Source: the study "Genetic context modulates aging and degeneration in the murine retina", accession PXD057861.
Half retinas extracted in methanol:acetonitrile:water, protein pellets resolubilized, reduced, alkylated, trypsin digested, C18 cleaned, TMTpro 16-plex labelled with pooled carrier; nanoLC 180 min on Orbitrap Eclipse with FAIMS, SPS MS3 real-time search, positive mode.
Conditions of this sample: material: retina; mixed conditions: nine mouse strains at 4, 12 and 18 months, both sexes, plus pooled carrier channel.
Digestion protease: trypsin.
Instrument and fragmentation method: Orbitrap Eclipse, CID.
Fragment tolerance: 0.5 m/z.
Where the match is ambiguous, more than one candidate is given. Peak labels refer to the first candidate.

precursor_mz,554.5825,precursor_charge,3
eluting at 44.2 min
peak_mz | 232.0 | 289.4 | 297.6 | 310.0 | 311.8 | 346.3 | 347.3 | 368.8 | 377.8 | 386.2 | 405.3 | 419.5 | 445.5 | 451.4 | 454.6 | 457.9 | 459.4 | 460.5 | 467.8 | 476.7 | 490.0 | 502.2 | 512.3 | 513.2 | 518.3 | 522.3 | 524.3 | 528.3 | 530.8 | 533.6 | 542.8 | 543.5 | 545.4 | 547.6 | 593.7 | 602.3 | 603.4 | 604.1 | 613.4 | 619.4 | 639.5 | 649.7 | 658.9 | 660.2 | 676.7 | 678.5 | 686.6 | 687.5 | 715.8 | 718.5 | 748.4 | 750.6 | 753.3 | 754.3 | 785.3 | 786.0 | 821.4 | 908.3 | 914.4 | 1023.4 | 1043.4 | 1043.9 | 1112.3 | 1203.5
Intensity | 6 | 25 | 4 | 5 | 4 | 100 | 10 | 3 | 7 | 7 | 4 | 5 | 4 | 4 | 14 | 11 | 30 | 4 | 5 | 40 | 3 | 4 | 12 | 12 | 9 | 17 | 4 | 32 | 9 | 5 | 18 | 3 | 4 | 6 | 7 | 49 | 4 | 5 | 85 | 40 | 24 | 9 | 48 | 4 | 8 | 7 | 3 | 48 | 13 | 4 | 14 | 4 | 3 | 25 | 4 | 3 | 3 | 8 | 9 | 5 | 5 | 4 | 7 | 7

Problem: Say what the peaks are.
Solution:
y3 +GGR 289.4
y4 +G 346.3
y5 +L 459.4
y6 +C[+57.0215] 619.4
y7 +E 748.4
y8++ +C[+57.0215] 454.6
y9 +D 1023.4
y9++ 512.3
b1 +[+304.2071]-N 419.5
b3 +GY 639.5
b4 +D 754.3
b5 +C[+57.0215] 914.4
b5++ 457.9
b6++ +E 522.3
b7 +C[+57.0215] 1203.5
b7++ 602.3
b8++ +L 658.9
b9++ +G 687.5
b10++ +G 715.8
y11-H2O++ 613.4
b8-H2O++ 649.7
y5 iso1 460.5

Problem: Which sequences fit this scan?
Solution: [+304.2071]-NGYDC[+57.0215]EC[+57.0215]LGGGR
How sure: confident
Competing matches: none close

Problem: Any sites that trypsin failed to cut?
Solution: None were missed.